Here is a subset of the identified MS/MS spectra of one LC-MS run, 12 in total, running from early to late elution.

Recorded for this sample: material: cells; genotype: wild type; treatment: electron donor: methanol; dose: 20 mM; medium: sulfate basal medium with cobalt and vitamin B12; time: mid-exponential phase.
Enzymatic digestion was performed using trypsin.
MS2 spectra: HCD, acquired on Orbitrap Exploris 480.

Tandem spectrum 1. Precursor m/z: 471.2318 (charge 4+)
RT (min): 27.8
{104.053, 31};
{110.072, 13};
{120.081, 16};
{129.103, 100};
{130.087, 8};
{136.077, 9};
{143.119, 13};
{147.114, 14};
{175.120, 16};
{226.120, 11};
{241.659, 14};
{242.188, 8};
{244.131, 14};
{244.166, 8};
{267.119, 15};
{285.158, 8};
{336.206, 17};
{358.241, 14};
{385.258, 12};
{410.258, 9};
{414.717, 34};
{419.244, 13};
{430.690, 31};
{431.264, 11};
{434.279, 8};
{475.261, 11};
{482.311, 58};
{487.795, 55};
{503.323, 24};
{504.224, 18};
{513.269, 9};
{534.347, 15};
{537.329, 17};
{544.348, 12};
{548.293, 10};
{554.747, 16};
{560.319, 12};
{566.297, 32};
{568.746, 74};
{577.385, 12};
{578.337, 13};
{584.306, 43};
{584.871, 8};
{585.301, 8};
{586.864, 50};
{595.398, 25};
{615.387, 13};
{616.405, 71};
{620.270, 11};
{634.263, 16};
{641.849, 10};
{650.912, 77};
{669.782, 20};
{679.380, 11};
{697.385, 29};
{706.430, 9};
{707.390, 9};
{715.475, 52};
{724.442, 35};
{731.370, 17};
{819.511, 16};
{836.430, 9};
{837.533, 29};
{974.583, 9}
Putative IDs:
1. MDRDRADFEMALNGIK [probable, 90%]
Labelled peaks: 104.053 imm. M; 120.081 imm. F; 129.103 y1-H2O; 130.087 y1-NH3; 147.114 y1; 242.188 y2-H2O; 430.690 b7++; 431.264 y4; 504.224 b8++; 544.348 y5; 568.746 b9++; 615.387 y6; 634.263 b10++; 669.782 b11++; 731.370 y13-H2O++

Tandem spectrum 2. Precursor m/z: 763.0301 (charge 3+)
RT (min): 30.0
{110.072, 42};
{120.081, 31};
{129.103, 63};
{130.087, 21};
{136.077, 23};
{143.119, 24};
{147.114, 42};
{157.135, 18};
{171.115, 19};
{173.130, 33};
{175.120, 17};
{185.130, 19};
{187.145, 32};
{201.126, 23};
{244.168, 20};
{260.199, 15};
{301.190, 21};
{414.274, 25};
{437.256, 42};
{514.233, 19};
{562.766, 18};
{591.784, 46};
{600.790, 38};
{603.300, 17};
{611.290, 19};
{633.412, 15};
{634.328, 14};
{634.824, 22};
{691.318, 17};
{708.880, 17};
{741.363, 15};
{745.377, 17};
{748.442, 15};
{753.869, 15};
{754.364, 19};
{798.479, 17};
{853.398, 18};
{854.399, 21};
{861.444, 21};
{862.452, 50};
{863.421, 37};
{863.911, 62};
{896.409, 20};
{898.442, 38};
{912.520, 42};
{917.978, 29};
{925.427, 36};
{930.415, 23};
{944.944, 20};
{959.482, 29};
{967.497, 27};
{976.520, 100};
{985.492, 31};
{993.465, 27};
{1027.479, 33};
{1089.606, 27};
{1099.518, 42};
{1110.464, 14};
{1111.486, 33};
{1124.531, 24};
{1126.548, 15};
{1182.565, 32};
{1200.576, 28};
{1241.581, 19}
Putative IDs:
1. FGPPPPPDGFGPPPPDDFGSHR [probable, 90%]
Labelled peaks: 110.072 imm. H; 120.081 imm. F; 175.120 y1; 514.233 y9++; 562.766 y10++; 603.300 y5; 611.290 y11++; 896.409 y17++; 930.415 y8; 944.944 y18++; 993.465 y19++; 1027.479 y9; 1124.531 y10

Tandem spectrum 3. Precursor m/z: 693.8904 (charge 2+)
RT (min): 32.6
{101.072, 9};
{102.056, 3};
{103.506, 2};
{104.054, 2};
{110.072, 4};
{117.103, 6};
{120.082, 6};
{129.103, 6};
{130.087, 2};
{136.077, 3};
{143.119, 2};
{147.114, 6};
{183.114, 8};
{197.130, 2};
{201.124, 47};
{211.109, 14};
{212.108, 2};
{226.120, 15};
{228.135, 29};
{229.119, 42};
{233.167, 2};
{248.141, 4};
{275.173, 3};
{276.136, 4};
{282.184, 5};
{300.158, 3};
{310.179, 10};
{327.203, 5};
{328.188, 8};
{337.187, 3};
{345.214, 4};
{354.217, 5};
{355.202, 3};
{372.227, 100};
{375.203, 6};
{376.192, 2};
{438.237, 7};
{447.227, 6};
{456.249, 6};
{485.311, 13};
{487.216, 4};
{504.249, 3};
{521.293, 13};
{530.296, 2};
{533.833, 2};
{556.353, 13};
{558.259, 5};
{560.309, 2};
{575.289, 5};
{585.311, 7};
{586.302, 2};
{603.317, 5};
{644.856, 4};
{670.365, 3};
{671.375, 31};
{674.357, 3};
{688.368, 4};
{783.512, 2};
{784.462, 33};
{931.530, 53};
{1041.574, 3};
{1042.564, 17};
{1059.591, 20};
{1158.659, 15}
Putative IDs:
1. EVVQFIDALPQK [confident, 99%]
Labelled peaks: 101.072 imm. Q; 102.056 a1; 120.082 imm. F; 129.103 y1-H2O; 130.087 y1-NH3; 147.114 y1; 201.124 a2; 211.109 b2-H2O; 226.120 int. PQ; 228.135 int. VQ; 229.119 b2; 248.141 int. QF-CO; 275.173 y2; 276.136 int. QF; 282.184 int. ALP; 300.158 int. IDA; 310.179 b3-H2O; 327.203 int. VVQ; 328.188 b3; 354.217 y3-H2O; 355.202 y3-NH3; 372.227 y3; 375.203 int. VQF; 376.192 int. FID; 438.237 b4-H2O; 447.227 int. FIDA; 456.249 b4; 485.311 y4; 504.249 int. QFID; 521.293 y9-H2O++; 530.296 y9++; 556.353 y5; 585.311 b5-H2O; 603.317 b5; 671.375 y6; 784.462 y7; 931.530 y8; 1041.574 y9-H2O; 1042.564 y9-NH3; 1059.591 y9; 1158.659 y10

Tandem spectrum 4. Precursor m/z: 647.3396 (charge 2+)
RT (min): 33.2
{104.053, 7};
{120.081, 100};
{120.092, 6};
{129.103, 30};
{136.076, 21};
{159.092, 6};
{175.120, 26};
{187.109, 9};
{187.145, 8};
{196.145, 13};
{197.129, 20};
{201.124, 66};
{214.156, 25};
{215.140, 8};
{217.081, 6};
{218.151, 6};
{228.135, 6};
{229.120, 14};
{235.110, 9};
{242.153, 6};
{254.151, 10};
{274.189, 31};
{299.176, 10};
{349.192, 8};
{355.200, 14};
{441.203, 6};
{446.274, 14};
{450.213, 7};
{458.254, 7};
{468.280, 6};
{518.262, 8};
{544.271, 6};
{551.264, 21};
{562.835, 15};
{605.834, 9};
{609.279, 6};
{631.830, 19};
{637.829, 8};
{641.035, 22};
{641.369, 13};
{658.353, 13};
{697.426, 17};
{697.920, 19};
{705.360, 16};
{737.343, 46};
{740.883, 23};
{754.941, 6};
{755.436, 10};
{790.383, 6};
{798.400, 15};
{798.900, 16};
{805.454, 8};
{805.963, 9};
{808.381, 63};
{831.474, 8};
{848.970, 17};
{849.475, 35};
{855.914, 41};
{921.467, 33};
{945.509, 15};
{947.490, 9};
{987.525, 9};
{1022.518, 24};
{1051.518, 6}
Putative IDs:
1. GTLTLAWTSGMR [confident, 99%]
Labelled peaks: 104.053 imm. M; 159.092 imm. W; 175.120 y1; 254.151 b3-H2O; 355.200 b4-H2O; 450.213 y4; 468.280 b5-H2O; 551.264 y5; 737.343 y6; 808.381 y7; 921.467 y8; 1022.518 y9

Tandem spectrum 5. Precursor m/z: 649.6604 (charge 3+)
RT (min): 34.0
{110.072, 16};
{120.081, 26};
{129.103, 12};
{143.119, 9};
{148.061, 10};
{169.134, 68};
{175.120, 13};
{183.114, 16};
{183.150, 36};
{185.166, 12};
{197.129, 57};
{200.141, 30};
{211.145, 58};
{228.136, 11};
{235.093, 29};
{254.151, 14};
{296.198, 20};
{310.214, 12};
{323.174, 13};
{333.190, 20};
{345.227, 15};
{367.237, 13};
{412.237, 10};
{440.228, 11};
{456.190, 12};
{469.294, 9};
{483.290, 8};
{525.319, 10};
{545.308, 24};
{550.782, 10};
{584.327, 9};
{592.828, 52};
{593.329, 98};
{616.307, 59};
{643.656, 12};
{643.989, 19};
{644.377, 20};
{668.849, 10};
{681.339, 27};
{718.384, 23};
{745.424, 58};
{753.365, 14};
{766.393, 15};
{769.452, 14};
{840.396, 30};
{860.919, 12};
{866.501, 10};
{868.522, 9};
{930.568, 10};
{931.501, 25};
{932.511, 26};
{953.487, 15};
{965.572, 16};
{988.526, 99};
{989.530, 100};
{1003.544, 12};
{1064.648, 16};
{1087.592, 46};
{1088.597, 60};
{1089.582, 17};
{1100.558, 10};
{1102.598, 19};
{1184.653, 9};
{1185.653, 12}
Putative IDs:
1. QVGMGLGGFFISHPADGTR [confident, 99%]
Labelled peaks: 110.072 imm. H; 120.081 imm. F; 175.120 y1; 200.141 a2; 228.136 b2; 333.190 y3; 456.190 b5-NH3; 550.782 y10++; 616.307 y6; 643.656 precursor-H2O+++; 643.989 precursor-NH3+++; 681.339 y13++; 753.365 y7; 766.393 y15++; 840.396 y8; 953.487 y9; 1100.558 y10
Looks chimeric with: LPVGWTVAEGLR, charge 2, m/z 649.37; its peaks: 211.145 b2; 310.214 b3; 345.227 y3; 367.237 b4; 545.308 y5; 644.377 y6; 745.424 y7; 931.501 y8; 988.526 y9; 1087.592 y10; 1184.653 y11

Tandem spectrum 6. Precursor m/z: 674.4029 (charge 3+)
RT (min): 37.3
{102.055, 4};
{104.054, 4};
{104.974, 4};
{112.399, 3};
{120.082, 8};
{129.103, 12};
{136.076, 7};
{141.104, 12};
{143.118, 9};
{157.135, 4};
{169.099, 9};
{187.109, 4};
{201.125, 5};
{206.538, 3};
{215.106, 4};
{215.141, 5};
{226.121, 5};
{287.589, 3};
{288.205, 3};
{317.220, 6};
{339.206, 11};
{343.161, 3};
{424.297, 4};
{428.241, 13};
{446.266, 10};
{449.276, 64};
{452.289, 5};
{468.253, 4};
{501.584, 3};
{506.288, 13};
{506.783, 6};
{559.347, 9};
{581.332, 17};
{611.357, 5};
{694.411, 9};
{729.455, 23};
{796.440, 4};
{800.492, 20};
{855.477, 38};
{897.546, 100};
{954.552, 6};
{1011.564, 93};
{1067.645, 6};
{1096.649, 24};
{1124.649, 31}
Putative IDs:
1. AIRQLSADVGIPAGLIELGK [probable, 90%]
Labelled peaks: 102.055 imm. E; 129.103 y1-H2O; 141.104 int. PA-CO; 157.135 a2; 169.099 int. PA; 187.109 y2-NH3; 201.125 int. LS; 215.106 int. DV; 226.121 int. PAG; 317.220 y3; 339.206 int. GIPA; 343.161 int. ADVG; 428.241 b8++; 446.266 y4; 449.276 y9++; 452.289 int. PAGLI; 506.288 b10++; 559.347 y5; 581.332 int. PAGLIE; 611.357 b12++; 729.455 y7; 800.492 y8; 855.477 b8; 897.546 y9; 954.552 b9; 1011.564 b10; 1067.645 y11; 1096.649 a11; 1124.649 b11

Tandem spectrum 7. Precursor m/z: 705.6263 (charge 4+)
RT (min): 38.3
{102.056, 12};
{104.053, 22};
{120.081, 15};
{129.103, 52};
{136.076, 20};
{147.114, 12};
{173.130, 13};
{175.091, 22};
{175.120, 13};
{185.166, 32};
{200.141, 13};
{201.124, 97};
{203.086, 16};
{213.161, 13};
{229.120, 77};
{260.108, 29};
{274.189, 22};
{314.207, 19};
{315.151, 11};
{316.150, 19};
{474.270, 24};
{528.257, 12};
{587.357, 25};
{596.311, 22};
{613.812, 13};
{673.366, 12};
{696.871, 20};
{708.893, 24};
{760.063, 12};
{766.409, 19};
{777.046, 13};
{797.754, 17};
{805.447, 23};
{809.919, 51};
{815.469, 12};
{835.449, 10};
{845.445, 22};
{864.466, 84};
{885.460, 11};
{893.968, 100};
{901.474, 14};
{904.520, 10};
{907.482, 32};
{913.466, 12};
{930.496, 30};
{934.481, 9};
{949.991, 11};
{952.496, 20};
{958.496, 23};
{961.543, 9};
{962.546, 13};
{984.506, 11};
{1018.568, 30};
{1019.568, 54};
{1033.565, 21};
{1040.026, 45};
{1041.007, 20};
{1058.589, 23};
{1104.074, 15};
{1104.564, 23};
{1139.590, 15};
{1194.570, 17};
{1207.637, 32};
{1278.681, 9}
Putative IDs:
1. VESLLAKYEPASDASSLKDDILAEVR [confident, 99%]
Labelled peaks: 102.056 imm. E; 136.076 imm. Y; 175.120 y1; 200.141 int. AK; 201.124 a2; 229.120 b2; 274.189 y2; 316.150 b3; 474.270 y4; 587.357 y5; 596.311 y17+++; 673.366 y12++; 708.893 y13++; 760.063 y21+++; 766.409 y14++; 797.754 y22+++; 809.919 y15++; 815.469 y7; 835.449 y23+++; 845.445 y16++; 864.466 y24+++; 885.460 y17-NH3++; 893.968 y17++; 904.520 b8; 907.482 y25+++; 913.466 y8-NH3; 930.496 y8; 949.991 y18-NH3++; 958.496 y18++; 1033.565 b9; 1040.026 y19++; 1058.589 y9; 1104.074 y20++; 1139.590 y21++

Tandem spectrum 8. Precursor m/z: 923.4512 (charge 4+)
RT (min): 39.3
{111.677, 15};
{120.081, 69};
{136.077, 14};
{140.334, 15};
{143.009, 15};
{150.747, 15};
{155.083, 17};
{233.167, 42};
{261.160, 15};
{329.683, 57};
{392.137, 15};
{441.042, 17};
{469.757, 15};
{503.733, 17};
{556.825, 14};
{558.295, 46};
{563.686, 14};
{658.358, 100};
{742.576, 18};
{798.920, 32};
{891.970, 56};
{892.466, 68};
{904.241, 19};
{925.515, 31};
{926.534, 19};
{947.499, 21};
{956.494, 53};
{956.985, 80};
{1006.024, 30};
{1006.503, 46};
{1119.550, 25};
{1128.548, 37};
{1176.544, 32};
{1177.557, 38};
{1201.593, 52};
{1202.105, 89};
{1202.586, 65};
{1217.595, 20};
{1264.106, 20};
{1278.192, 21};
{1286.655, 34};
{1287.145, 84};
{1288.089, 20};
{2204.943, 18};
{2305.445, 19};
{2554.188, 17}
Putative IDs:
1. FLENTDTNALGIFDEVEWNTDVNKPAAKPANEK [probable, 90%]
Labelled peaks: 120.081 imm. F; 233.167 a2; 261.160 b2; 558.295 y5; 798.920 y15++; 891.970 y16++; 892.466 y16++ M+1; 925.515 y9; 947.499 y17-H2O++; 956.494 y17++; 1006.024 y18++; 1119.550 b10; 1176.544 b11; 1177.557 b11 M+1; 1201.593 y21++; 1202.105 y21++ M+1; 1286.655 y23++

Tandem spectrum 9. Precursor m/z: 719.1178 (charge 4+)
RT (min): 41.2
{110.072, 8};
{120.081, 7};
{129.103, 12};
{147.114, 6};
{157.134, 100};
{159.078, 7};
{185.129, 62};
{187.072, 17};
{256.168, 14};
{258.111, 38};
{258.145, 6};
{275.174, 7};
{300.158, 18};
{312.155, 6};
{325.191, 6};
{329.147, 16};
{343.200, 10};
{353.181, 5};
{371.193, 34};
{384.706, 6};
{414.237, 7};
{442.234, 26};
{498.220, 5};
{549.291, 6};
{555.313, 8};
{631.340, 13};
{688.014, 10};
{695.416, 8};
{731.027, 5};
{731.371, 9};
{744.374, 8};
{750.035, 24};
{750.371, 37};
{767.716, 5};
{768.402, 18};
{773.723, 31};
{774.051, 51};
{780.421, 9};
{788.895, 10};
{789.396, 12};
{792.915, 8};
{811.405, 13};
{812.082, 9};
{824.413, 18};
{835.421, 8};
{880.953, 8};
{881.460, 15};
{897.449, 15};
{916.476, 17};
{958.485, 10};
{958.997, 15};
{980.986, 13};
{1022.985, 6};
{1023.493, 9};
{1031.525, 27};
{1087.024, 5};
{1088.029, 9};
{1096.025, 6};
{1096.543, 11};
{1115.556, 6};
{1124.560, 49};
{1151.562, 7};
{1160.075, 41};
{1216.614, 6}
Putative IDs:
1. AIADALAGETEALAHQVDTVEHGAVEQK [confident, 99%]
Labelled peaks: 110.072 imm. H; 129.103 y1-H2O; 147.114 y1; 157.134 a2; 159.078 int. AD-CO; 185.129 b2; 187.072 int. AD; 256.168 b3; 258.111 int. EQ; 258.145 y2-NH3; 275.174 y2; 300.158 int. IAD; 343.200 a4; 353.181 b4-H2O; 371.193 b4; 384.706 y7++; 414.237 a5; 442.234 b5; 549.291 y10++; 555.313 b6; 631.340 y6; 688.014 y19+++; 731.027 y20+++; 750.035 y21+++; 750.371 y21+++ M+1; 768.402 y7; 773.723 y22+++; 774.051 y22+++ M+1; 788.895 y14++; 789.396 y14++ M+1; 811.405 y23+++; 824.413 y15++; 880.953 y16++; 881.460 y16++ M+1; 897.449 y8; 916.476 y17++; 958.485 precursor+++; 980.986 y18++; 1031.525 y19++; 1087.024 y20-H2O++; 1096.025 y20++; 1115.556 y21-H2O++; 1124.560 y21++; 1151.562 y22-NH3++; 1160.075 y22++; 1216.614 y23++

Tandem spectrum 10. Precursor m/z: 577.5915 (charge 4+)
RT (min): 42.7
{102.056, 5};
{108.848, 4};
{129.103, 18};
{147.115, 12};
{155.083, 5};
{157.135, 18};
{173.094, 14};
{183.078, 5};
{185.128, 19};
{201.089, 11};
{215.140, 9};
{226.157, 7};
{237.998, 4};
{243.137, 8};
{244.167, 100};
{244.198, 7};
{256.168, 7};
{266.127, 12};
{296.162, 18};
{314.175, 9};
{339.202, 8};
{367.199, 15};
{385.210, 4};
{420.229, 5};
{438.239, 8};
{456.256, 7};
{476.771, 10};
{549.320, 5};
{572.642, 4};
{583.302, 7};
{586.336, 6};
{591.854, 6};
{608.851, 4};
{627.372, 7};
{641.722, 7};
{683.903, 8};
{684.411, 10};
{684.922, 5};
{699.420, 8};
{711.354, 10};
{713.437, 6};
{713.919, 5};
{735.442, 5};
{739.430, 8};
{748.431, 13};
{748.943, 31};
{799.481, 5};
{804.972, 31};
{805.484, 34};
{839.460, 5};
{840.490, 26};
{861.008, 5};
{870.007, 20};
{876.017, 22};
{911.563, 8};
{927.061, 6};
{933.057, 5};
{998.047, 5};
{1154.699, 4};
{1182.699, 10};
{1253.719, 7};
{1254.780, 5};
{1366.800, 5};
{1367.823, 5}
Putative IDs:
1. EALAALELASGKLELVLARDPK [confident, 99%]
Labelled peaks: 102.056 a1; 129.103 y1-H2O; 147.115 y1; 157.135 int. AL-CO; 173.094 a2; 183.078 b2-H2O; 185.128 int. AL; 201.089 b2; 215.140 int. LE-CO; 226.157 y2-H2O; 243.137 int. LE; 244.167 y2; 256.168 int. ALA; 296.162 b3-H2O; 314.175 b3; 367.199 b4-H2O; 385.210 b4; 438.239 b5-H2O; 456.256 b5; 586.336 y5; 641.722 y18+++; 699.420 y6; 713.437 y13++; 748.943 y14++; 804.972 b16++; 805.484 y15++; 861.008 y16-H2O++; 870.007 y16++; 911.563 y8

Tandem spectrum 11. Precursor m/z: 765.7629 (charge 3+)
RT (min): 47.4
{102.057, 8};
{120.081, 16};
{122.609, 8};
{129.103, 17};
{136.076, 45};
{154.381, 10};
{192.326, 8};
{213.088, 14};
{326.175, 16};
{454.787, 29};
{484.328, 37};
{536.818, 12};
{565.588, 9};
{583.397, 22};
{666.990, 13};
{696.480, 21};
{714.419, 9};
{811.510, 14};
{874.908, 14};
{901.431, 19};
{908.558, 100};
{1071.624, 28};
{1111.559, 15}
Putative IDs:
1. TDGISIAGGEPLIYPDIVPLVR [probable, 90%]
Labelled peaks: 136.076 imm. Y; 213.088 int. PD; 326.175 int. PDI; 454.787 y8++; 484.328 y4; 583.397 y5; 696.480 y6; 811.510 y7; 901.431 b10; 908.558 y8; 1071.624 y9; 1111.559 b12

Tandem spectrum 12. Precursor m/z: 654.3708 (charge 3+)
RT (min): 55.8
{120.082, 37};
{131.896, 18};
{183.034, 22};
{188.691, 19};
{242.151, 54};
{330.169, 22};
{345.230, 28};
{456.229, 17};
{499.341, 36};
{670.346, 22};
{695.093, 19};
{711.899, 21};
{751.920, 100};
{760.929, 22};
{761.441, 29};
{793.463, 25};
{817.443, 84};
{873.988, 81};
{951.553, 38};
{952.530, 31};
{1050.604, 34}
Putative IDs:
1. AGLAQVEEIVSAFFPVRK [probable, 90%]
Labelled peaks: 120.082 imm. F; 242.151 b3; 499.341 y4; 751.920 y13-H2O++; 760.929 y13++; 793.463 y6; 951.553 y8; 1050.604 y9